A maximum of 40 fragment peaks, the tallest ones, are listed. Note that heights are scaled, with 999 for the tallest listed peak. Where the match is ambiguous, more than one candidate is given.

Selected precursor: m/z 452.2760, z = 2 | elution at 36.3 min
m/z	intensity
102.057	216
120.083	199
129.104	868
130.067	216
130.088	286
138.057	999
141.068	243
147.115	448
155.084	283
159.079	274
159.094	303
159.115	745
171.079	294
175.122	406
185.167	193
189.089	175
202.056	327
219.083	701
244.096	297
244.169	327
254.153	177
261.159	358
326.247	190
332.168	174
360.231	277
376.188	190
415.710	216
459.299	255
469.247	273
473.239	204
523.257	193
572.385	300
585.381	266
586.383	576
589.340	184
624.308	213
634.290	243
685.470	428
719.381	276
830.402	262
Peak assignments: 147.115 (y(1) +K); 261.159 (y(2) +N); 360.231 (y(3) +V); 459.299 (y(4) +V); 572.385 (y(5) +I); 685.470 (y(6) +I); 219.083 (b(2) +AM[+15.9949]); 332.168 (b(3) +I); 129.104 (y(1)-18); 130.088 (y(1)-17); 155.084 (b(2)-64); 326.247 (internal-IIV)
Candidates: {"AM[+15.9949]IIVVNK": 0.99}
Modified residues: oxidation on M2
Chemical formula: C40H74N10O11S
Mass error: +12.7 ppm
Precursor neutral mass: 902.537 Da

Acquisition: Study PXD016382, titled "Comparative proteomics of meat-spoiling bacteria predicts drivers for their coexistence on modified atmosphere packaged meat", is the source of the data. Recorded for this sample: material: bacterial cells; medium: meat simulation medium; time: exponential growth phase. Peptides were produced with trypsin as the protease. Spectra were acquired by HCD fragmentation; the instrument was Q Exactive HF-X.